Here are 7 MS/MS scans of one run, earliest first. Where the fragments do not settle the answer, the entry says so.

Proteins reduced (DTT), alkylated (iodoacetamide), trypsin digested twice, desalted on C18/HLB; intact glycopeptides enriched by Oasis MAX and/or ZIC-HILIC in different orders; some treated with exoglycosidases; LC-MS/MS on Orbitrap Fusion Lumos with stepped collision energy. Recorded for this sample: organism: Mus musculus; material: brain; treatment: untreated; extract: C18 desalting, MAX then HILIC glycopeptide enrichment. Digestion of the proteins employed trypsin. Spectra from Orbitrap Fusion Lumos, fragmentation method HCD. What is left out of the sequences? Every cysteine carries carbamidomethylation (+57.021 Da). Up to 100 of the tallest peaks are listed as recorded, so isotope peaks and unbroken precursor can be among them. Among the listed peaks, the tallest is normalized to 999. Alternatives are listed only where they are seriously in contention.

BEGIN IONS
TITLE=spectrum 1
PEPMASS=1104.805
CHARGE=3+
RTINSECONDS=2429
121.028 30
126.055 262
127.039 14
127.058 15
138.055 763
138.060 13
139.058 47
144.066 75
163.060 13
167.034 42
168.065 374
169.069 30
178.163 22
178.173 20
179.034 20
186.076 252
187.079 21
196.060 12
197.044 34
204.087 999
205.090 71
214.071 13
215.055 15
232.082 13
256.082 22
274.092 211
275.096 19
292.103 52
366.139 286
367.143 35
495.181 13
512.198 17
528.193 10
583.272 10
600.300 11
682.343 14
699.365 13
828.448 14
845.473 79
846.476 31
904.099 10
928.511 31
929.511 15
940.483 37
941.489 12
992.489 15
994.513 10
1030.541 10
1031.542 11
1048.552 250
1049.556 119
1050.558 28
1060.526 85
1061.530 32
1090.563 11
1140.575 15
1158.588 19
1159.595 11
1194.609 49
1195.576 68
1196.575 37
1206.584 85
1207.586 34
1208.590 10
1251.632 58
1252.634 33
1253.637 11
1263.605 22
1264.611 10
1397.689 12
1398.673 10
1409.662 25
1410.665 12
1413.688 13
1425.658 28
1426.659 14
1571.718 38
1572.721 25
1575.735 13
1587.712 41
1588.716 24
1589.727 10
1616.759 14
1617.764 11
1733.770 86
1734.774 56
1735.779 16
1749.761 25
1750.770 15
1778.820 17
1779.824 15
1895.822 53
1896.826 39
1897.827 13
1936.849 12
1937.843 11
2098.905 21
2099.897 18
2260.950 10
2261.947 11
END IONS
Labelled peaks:
600.300  b6
699.365  b7 +V
583.272  b6-NH3
682.343  b7-NH3
138.055  ox HexNAc fragment
144.066  ox HexNAc fragment
168.065  ox HexNAc-2H2O
186.076  ox HexNAc-H2O
204.087  ox HexNAc
366.139  ox HexHexNAc
512.198  ox HexHexNAcFuc
528.193  ox Hex2HexNAc
845.473  Y0
1048.552  Y1
1194.609  Y1+Fuc
1251.632  Y2
1397.689  Y2+Fuc
1413.688  Y3
1575.735  Y4
139.058  ox HexNAc fragment isotope
169.069  ox HexNAc-2H2O isotope
187.079  ox HexNAc-H2O isotope
205.090  ox HexNAc isotope
367.143  ox HexHexNAc isotope
846.476  Y0 isotope
1049.556  Y1 isotope
1050.558  Y1 2nd isotope
1252.634  Y2 isotope
1253.637  Y2 2nd isotope
Leading candidate: ANATIEVK, glycosylated (about 2467 Da of glycan, composition uncertain) (confidence 90%)

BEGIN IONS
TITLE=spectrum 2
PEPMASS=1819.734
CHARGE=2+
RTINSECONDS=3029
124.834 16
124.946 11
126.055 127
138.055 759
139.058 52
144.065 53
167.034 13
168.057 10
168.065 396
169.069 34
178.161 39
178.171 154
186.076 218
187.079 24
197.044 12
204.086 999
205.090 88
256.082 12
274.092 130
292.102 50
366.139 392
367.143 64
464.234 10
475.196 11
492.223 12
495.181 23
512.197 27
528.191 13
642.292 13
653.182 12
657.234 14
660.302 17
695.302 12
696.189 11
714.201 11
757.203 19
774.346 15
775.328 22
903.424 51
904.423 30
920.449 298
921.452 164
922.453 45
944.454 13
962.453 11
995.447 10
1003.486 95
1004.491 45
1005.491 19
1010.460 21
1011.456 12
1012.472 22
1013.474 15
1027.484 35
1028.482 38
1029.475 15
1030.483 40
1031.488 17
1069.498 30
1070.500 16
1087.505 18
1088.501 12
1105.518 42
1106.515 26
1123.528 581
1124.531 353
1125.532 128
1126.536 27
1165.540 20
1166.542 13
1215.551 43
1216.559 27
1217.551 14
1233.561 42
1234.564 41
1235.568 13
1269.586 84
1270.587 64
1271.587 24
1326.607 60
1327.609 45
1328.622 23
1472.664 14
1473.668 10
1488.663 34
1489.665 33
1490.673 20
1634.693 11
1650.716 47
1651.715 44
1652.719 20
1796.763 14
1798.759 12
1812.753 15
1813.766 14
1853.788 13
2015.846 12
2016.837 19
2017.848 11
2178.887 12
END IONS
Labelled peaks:
492.223  y4
660.302  b6
774.346  b7 +N
475.196  y4-NH3
642.292  b6-H2O
138.055  ox HexNAc fragment
144.065  ox HexNAc fragment
168.065  ox HexNAc-2H2O
186.076  ox HexNAc-H2O
204.086  ox HexNAc
274.092  ox NeuAc-H2O
292.102  ox NeuAc
366.139  ox HexHexNAc
512.197  ox HexHexNAcFuc
528.191  ox Hex2HexNAc
657.234  ox HexHexNAcNeuAc
920.449  Y0
1123.528  Y1
1269.586  Y1+Fuc
1326.607  Y2
1472.664  Y2+Fuc
1488.663  Y3
1650.716  Y4
1812.753  Y5
139.058  ox HexNAc fragment isotope
169.069  ox HexNAc-2H2O isotope
187.079  ox HexNAc-H2O isotope
205.090  ox HexNAc isotope
367.143  ox HexHexNAc isotope
921.452  Y0 isotope
922.453  Y0 2nd isotope
1124.531  Y1 isotope
1125.532  Y1 2nd isotope
1126.536  Y1 3rd isotope
1270.587  Y1+Fuc isotope
1271.587  Y1+Fuc 2nd isotope
1327.609  Y2 isotope
1328.622  Y2 2nd isotope
1473.668  Y2+Fuc isotope
1489.665  Y3 isotope
1490.673  Y3 2nd isotope
1651.715  Y4 isotope
1652.719  Y4 2nd isotope
1813.766  Y5 isotope
Leading candidate: LSVECANK carrying about 2717 Da of N-glycan of unsettled composition, taking the precursor as the M+1 isotope peak (confidence 90%)

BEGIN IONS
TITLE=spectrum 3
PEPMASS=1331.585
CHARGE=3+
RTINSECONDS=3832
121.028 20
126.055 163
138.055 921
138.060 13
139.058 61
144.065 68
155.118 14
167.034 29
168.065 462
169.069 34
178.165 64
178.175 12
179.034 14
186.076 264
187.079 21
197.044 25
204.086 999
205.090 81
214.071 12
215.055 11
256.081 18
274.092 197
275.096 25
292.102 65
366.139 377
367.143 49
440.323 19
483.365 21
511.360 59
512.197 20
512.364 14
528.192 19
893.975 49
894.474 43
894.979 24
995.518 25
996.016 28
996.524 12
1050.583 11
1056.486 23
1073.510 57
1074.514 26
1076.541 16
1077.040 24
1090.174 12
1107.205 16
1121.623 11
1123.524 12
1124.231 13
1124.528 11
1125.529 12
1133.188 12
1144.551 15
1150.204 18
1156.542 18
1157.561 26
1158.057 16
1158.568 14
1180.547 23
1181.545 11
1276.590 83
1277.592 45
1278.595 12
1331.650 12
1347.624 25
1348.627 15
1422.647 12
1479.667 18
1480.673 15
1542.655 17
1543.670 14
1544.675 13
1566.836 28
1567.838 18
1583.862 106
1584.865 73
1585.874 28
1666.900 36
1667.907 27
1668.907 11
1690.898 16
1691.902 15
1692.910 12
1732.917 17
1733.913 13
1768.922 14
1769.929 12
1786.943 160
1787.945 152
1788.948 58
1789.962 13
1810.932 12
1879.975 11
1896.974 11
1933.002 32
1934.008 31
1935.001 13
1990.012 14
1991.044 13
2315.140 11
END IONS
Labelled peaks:
1073.510  y10
1144.551  y11 +A
440.323  b4
511.360  b5 +A
1050.583  b10
1121.623  b11 +A
1056.486  y10-NH3
483.365  a5
138.055  ox HexNAc fragment
144.065  ox HexNAc fragment
168.065  ox HexNAc-2H2O
186.076  ox HexNAc-H2O
204.086  ox HexNAc
274.092  ox NeuAc-H2O
292.102  ox NeuAc
366.139  ox HexHexNAc
512.197  ox HexHexNAcFuc
528.192  ox Hex2HexNAc
893.975  Y1^2+
995.518  Y2^2+
1076.541  Y3^2+
1157.561  Y4^2+
1583.862  Y0
1786.943  Y1
1933.002  Y1+Fuc
1990.012  Y2
139.058  ox HexNAc fragment isotope
169.069  ox HexNAc-2H2O isotope
187.079  ox HexNAc-H2O isotope
205.090  ox HexNAc isotope
275.096  ox NeuAc-H2O isotope
367.143  ox HexHexNAc isotope
512.364  b5 isotope
894.474  Y1^2+ isotope
894.979  Y1^2+ 2nd isotope
996.016  Y2^2+ isotope
996.524  Y2^2+ 2nd isotope
1074.514  y10 isotope
1077.040  Y3^2+ isotope
1158.057  Y4^2+ isotope
1158.568  Y4^2+ 2nd isotope
1584.865  Y0 isotope
1585.874  Y0 2nd isotope
1787.945  Y1 isotope
1788.948  Y1 2nd isotope
1789.962  Y1 3rd isotope
1934.008  Y1+Fuc isotope
1935.001  Y1+Fuc 2nd isotope
Leading candidate: KVLVAPPSEEANTTK plus an N-glycan near 2409 Da; its composition is open (confidence 90%)

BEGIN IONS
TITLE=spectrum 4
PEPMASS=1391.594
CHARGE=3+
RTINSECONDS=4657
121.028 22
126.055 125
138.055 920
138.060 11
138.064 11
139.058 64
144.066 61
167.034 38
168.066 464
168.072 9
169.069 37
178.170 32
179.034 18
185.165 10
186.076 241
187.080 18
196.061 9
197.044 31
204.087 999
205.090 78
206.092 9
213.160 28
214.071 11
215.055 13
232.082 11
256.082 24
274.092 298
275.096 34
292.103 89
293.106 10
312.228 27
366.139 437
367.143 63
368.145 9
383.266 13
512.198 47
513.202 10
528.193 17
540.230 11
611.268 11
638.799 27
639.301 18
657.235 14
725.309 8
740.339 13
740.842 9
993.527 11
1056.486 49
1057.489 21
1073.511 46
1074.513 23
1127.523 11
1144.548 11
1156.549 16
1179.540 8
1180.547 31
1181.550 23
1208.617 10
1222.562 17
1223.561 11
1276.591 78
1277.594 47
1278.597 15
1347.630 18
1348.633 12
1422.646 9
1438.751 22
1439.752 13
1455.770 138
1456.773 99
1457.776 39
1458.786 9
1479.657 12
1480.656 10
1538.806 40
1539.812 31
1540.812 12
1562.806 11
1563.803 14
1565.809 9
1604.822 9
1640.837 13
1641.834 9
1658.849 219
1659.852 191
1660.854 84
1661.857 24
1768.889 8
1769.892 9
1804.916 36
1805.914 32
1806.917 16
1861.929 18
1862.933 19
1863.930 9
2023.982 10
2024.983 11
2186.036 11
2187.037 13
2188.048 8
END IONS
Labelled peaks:
1073.511  y10
1144.548  y11 +A
213.160  b2 +VL
312.228  b3 +V
383.266  b4 +A
993.527  b10
1056.486  y10-NH3
1127.523  y11-NH3
185.165  a2
138.055  ox HexNAc fragment
144.066  ox HexNAc fragment
168.066  ox HexNAc-2H2O
186.076  ox HexNAc-H2O
204.087  ox HexNAc
274.092  ox NeuAc-H2O
292.103  ox NeuAc
366.139  ox HexHexNAc
512.198  ox HexHexNAcFuc
528.193  ox Hex2HexNAc
657.235  ox HexHexNAcNeuAc
1455.770  Y0
1658.849  Y1
1804.916  Y1+Fuc
1861.929  Y2
2186.036  Y4
540.230  int. PPSEE
611.268  int. PPSEEA
139.058  ox HexNAc fragment isotope
169.069  ox HexNAc-2H2O isotope
187.080  ox HexNAc-H2O isotope
205.090  ox HexNAc isotope
206.092  ox HexNAc 2nd isotope
275.096  ox NeuAc-H2O isotope
293.106  ox NeuAc isotope
367.143  ox HexHexNAc isotope
368.145  ox HexHexNAc 2nd isotope
513.202  ox HexHexNAcFuc isotope
1057.489  y10-NH3 isotope
1074.513  y10 isotope
1456.773  Y0 isotope
1457.776  Y0 2nd isotope
1458.786  Y0 3rd isotope
1659.852  Y1 isotope
1660.854  Y1 2nd isotope
1661.857  Y1 3rd isotope
1805.914  Y1+Fuc isotope
1806.917  Y1+Fuc 2nd isotope
1862.933  Y2 isotope
1863.930  Y2 2nd isotope
2187.037  Y4 isotope
2188.048  Y4 2nd isotope
Leading candidate: VLVAPPSEEANTTK with an N-glycan of about 2717 Da, composition not settled (confidence 90%)

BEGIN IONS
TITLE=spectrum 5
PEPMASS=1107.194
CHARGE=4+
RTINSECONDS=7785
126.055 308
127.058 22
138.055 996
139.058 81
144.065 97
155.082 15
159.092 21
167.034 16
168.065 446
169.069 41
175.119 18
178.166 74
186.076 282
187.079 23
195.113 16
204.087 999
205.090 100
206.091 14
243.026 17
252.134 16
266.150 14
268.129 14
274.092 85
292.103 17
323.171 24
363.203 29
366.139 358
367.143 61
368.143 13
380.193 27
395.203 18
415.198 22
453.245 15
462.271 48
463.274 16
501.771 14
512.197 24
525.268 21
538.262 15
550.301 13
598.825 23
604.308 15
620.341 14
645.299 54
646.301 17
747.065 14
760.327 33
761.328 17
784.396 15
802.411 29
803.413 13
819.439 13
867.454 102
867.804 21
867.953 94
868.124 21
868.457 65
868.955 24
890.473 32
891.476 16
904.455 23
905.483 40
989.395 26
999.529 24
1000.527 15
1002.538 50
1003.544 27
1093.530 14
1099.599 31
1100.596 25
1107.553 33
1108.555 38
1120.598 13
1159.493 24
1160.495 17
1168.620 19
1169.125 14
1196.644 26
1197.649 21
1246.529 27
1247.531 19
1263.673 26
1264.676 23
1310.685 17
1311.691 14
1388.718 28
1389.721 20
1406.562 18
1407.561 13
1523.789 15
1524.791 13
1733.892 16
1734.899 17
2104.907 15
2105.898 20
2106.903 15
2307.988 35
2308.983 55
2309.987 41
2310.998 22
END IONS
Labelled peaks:
175.119  y1 +R
395.203  y3 +GY
645.299  y5 +SY
760.327  y6 +D
989.395  y8 +ND
1159.493  y10 +GL
1246.529  y11 +S
1406.562  y12 +C
415.198  b3 +LDW
138.055  ox HexNAc fragment
144.065  ox HexNAc fragment
168.065  ox HexNAc-2H2O
186.076  ox HexNAc-H2O
204.087  ox HexNAc
366.139  ox HexHexNAc
512.197  ox HexHexNAcFuc
2104.907  Y0
2307.988  Y1
159.092  immonium W
139.058  ox HexNAc fragment isotope
169.069  ox HexNAc-2H2O isotope
187.079  ox HexNAc-H2O isotope
205.090  ox HexNAc isotope
206.091  ox HexNAc 2nd isotope
367.143  ox HexHexNAc isotope
368.143  ox HexHexNAc 2nd isotope
646.301  y5 isotope
761.328  y6 isotope
1160.495  y10 isotope
1247.531  y11 isotope
1407.561  y12 isotope
2105.898  Y0 isotope
2106.903  Y0 2nd isotope
2308.983  Y1 isotope
2309.987  Y1 2nd isotope
2310.998  Y1 3rd isotope
Leading candidate: LDWLGNCSGLNDDSYGYR with an N-glycan of about 2321 Da, composition not settled (confidence 90%)

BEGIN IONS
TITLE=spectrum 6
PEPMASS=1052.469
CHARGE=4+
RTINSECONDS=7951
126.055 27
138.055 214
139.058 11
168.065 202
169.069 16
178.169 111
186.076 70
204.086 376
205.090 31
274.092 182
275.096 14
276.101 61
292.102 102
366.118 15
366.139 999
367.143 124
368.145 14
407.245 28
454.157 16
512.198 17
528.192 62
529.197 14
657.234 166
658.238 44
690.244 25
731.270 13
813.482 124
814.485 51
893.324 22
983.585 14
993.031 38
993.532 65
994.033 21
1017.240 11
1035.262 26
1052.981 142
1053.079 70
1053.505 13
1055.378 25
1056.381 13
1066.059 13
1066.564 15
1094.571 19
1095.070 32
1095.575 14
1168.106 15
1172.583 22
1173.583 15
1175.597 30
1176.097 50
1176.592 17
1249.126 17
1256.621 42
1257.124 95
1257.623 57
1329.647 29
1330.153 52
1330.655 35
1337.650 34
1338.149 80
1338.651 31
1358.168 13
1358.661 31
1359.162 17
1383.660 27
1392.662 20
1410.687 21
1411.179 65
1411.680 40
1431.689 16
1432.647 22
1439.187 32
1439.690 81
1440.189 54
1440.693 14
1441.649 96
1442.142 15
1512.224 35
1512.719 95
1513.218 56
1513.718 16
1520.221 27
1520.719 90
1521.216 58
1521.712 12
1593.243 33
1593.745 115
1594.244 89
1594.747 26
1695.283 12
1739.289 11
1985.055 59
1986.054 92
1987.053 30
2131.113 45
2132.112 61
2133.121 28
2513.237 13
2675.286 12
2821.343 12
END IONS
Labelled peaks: no ion series assigned
Leading candidate: unassigned

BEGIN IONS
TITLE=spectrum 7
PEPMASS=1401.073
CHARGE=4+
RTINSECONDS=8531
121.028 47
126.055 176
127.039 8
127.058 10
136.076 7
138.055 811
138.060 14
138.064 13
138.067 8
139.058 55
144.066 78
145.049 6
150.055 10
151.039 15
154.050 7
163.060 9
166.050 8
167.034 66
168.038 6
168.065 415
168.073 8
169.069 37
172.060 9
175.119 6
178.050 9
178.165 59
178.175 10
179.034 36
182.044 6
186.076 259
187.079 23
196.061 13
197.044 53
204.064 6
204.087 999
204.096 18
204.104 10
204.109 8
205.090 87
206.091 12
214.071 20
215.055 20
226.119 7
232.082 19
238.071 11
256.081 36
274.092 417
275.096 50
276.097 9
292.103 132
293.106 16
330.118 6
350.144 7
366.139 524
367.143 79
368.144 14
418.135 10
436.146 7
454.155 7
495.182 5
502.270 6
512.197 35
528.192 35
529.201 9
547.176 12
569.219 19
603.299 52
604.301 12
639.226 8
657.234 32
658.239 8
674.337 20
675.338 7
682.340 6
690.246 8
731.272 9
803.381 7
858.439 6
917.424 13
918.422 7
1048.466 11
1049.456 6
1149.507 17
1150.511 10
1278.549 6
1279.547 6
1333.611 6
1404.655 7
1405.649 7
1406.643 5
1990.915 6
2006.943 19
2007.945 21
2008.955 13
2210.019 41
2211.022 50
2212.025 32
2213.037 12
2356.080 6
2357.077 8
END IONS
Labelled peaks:
603.299  y5
674.337  y6 +A
917.424  y8 +NE
1048.466  y9 +M
1149.507  y10 +T
138.055  ox HexNAc fragment
144.066  ox HexNAc fragment
168.065  ox HexNAc-2H2O
186.076  ox HexNAc-H2O
204.087  ox HexNAc
274.092  ox NeuAc-H2O
292.103  ox NeuAc
366.139  ox HexHexNAc
512.197  ox HexHexNAcFuc
528.192  ox Hex2HexNAc
657.234  ox HexHexNAcNeuAc
2006.943  Y0
2210.019  Y1
169.069  ox HexNAc-2H2O isotope
187.079  ox HexNAc-H2O isotope
275.096  ox NeuAc-H2O isotope
276.097  ox NeuAc-H2O 2nd isotope
293.106  ox NeuAc isotope
367.143  ox HexHexNAc isotope
368.144  ox HexHexNAc 2nd isotope
529.201  ox Hex2HexNAc isotope
604.301  y5 isotope
658.239  ox HexHexNAcNeuAc isotope
675.338  y6 isotope
918.422  y8 isotope
1150.511  y10 isotope
2007.945  Y0 isotope
2008.955  Y0 2nd isotope
2211.022  Y1 isotope
2212.025  Y1 2nd isotope
2213.037  Y1 3rd isotope
Leading candidate: AVISMLNETMNEAPEETK plus an N-glycan near 3592 Da; its composition is open, taking the precursor as the M+2 isotope peak (confidence 90%)